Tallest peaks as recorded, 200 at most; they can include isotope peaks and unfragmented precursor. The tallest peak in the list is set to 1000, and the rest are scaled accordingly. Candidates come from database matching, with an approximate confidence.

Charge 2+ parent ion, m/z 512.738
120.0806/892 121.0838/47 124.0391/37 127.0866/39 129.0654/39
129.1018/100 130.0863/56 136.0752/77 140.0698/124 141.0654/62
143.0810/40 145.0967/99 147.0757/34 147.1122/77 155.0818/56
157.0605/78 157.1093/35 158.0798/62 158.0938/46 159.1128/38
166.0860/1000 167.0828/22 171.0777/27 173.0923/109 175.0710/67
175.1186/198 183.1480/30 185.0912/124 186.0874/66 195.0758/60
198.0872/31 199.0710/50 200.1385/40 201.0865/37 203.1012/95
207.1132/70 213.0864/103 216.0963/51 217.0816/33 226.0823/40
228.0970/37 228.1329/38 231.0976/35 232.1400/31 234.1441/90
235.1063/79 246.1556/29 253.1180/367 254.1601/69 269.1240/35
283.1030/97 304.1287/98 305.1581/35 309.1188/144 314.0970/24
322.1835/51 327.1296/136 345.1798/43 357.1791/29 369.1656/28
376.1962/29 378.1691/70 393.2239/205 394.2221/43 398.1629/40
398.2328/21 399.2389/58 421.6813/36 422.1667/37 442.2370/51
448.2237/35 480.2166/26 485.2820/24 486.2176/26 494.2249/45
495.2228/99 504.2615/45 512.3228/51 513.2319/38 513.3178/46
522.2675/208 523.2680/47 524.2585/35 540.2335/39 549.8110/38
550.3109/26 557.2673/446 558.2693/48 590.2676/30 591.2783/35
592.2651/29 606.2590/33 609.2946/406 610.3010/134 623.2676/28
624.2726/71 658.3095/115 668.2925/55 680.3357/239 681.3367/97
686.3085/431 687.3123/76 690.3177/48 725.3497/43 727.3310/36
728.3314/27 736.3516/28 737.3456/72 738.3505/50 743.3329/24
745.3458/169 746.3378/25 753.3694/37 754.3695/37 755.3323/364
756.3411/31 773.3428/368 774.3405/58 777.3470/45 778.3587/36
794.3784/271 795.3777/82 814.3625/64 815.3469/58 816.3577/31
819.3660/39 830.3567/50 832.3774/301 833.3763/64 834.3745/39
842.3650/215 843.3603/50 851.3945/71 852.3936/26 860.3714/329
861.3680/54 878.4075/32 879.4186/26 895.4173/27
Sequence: ETNASEAFR
Posterior probability: 99%
PTMs: none | Molecular formula: C42H65N13O17 | Monoisotopic mass: 1023.4621 Da | Protein: PsbP domain-containing protein 3, chloroplastic (PPD3, Q9S720) | Location: 81-89 | Taxon: Arabidopsis thaliana | Neutral mass: 1023.461 Da | Specificity: one end was not made by the enzyme | Order taken from the database: none
Fragment matches: immonium F (120.0806) | y5 (609.2946) | y7 (794.3784) | y6 (680.3357) | y4 (522.2675) | y3 (393.2239) | y1 (175.1186) | b3-18 (327.1296) | y5+i (610.3010) | b2-18 (213.0864) | y6+i (681.3367) | a2 (203.1012) | y7+i (795.3777) | y2 (322.1835) | immonium F+i (121.0838) | y4+i (523.2680) | y1-17 (158.0938) | y4-18 (504.2615) | y7-17 (777.3470) | b4-18 (398.1629) | b2 (231.0976) | y1-18 (157.1093) | y8-17 (878.4075) | y3-17 (376.1962) | y8 (895.4173) | y8-17+i (879.4186)

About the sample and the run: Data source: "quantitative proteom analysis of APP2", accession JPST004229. The sample derives from Arabidopsis thaliana. Proteolysis was carried out with trypsin. Data were collected with HCD fragmentation on Orbitrap Exploris 480.